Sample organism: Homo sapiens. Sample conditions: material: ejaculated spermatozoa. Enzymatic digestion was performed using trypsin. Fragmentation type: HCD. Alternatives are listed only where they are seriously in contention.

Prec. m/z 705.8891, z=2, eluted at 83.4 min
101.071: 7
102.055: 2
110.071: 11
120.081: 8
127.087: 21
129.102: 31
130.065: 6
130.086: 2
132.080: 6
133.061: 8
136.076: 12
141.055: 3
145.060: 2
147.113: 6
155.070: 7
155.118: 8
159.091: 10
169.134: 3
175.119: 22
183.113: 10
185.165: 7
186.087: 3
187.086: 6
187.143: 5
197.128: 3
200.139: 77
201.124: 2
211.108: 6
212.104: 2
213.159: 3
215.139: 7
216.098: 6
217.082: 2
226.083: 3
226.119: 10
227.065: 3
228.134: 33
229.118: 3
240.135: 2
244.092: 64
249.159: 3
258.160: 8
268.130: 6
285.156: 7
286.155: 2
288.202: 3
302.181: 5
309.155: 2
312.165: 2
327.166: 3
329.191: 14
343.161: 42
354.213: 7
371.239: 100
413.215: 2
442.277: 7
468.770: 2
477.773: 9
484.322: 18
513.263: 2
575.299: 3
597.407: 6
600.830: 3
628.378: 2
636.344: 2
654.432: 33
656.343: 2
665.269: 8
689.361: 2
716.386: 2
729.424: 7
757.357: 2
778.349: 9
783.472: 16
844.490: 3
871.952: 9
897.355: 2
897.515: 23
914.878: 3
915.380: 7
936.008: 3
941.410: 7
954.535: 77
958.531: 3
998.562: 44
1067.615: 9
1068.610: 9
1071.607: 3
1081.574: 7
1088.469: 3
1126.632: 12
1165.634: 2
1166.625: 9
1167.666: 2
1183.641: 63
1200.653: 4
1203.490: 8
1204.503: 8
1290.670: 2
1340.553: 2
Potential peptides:
- NLGQTNEGLIPVR, very high
Modified residues: none
Elemental formula: C60H103N19O20
Share of listed intensity explained: 53%
Observed mass: 1409.764 Da
Stretches of unproven order: N1-L2, P11-V12
Annotation: Imm-Q (101.071); Imm-E (102.055); PV-28 internal (169.134); y1 (175.119); GQ internal (186.087); PV internal (197.128); a2 (200.139); b2-17 (211.108); TN internal (216.098); NE-18 internal (226.083); b2 (228.134); NE internal (244.092); b3-17 (268.130); b3 (285.156); y3-17 (354.213); y3 (371.239); b4 (413.215); y4 (484.322); y5 (597.407); y6 (654.432); y7 (783.472); y8 (897.515); y9 (998.562); y10 (1126.632); y11-18 (1165.634); y11-17 (1166.625); y11 (1183.641)